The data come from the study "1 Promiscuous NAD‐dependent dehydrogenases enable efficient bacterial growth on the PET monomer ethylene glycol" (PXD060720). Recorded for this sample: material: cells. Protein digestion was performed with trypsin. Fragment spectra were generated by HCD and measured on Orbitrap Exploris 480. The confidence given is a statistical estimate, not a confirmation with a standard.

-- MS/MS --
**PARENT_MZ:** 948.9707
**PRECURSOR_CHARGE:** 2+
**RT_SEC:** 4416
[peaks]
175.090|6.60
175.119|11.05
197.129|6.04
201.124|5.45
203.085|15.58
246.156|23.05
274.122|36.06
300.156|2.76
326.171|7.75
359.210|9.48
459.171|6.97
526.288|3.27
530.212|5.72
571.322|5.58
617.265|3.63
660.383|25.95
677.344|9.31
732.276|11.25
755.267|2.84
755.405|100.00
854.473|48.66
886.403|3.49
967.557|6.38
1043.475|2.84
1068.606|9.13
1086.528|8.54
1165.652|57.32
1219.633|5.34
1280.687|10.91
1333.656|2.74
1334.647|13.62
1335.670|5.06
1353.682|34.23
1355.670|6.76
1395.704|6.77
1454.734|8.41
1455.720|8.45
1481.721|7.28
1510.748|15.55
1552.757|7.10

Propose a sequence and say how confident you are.
  MAALDDDPTIVPSPLDAR (0.99)

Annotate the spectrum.
* 175.090 = a2
* 175.119 = y1
* 197.129 = int(VP)
* 203.085 = b2
* 246.156 = y2
* 274.122 = b3
* 300.156 = int(ALD)
* 326.171 = int(PLD)
* 459.171 = int(LDDD)
* 526.288 = y10-NH3²⁺
* 571.322 = y5
* 617.265 = b6
* 755.405 = y7
* 854.473 = y8
* 967.557 = y9
* 1043.475 = b10
* 1068.606 = y10
* 1165.652 = y11
* 1280.687 = y12
* 1395.704 = y13
* 1510.748 = y14

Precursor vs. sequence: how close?
The calculated value is m/z 948.9722, and the resulting error is -1.6 ppm.